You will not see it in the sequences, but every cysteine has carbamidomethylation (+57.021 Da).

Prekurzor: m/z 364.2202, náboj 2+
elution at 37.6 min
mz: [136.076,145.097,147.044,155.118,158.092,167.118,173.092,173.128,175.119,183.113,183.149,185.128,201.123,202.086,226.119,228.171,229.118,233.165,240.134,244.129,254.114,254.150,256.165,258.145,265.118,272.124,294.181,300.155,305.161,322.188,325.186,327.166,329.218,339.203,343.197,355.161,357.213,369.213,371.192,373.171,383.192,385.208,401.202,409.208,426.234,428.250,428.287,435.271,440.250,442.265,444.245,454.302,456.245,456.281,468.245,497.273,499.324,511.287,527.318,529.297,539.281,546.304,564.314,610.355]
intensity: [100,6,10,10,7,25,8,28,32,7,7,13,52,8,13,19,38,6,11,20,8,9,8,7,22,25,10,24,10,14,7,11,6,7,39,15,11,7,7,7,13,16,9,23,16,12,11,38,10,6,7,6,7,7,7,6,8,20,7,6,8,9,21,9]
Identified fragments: no ion series assigned
Best candidate: none found
Precursor neutral mass: 726.426 Da

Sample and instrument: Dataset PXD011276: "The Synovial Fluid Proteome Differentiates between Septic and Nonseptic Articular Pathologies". Sample: Equus caballus. The study profiles the equine synovial fluid proteome to find protein markers that separate septic from non-septic joint disease, and osteoarthritis from osteochondrosis. Synovial fluid from clinically diagnosed horses and from healthy abattoir joints was compared by label-free quantitative proteomics. The runs here cover the healthy, osteoarthritis and osteochondrosis groups. The sample: material: synovial fluid; health: osteochondrosis; extract: ProteoMiner low-abundance protein enrichment, on-bead tryptic digest. The protein sample was treated with trypsin for digestion. The data come from Q Exactive.